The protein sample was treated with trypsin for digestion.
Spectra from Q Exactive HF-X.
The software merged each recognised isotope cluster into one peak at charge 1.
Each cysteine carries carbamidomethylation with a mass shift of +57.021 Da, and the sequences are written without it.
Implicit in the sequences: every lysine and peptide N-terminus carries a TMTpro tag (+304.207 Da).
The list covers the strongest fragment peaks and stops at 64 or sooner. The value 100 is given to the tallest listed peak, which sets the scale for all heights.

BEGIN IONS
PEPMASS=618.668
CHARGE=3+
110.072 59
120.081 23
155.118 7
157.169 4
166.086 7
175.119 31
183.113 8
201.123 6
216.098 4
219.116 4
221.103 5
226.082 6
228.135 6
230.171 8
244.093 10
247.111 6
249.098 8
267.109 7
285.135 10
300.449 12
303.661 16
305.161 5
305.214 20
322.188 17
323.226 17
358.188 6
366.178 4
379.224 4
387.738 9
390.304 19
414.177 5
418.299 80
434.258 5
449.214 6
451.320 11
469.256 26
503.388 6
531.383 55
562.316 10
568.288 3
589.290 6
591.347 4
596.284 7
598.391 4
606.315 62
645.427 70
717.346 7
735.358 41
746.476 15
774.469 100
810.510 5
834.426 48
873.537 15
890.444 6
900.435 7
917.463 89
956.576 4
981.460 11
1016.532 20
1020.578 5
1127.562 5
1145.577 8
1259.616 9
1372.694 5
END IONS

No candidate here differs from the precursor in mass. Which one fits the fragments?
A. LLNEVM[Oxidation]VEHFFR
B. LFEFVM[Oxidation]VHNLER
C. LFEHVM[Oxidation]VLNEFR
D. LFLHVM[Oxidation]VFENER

Final answer: A, LLNEVM[Oxidation]VEHFFR. Number of matched b and y ions: 14 for A, 2 for B, 3 for C and 2 for D.

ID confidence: 99%
Peak identities: 175.119 = y1, 322.188 = y2, 469.256 = y3, 606.315 = y4, 303.661 = y4++, 735.358 = y5, 834.426 = y6, 981.460 = y7, 418.299 = b1, 531.383 = b2, 645.427 = b3, 774.469 = b4, 873.537 = b5, 1020.578 = b6, 305.161 = y2-NH3, 589.290 = y4-NH3, 717.346 = y5-H2O, 917.463 = y7-CH4SO, 1016.532 = y8-CH4SO, 1145.577 = y9-CH4SO, 596.284 = y9-H2O++, 1259.616 = y10-CH4SO, 1372.694 = y11-CH4SO, 956.576 = b6-CH4SO, 390.304 = a1, 503.388 = a2, 746.476 = a4, 216.098 = int NE-CO, 219.116 = int VM[Oxidation]-CO, 226.082 = int NE-H2O, 228.135 = int LN, 244.093 = int NE, 247.111 = int VM[Oxidation], 249.098 = int EH-H2O, 267.109 = int EH, 285.135 = int HF, 366.178 = int VEH, 414.177 = int EHF, 110.072 = Imm-H, 120.081 = Imm-F, 305.214 = whole tag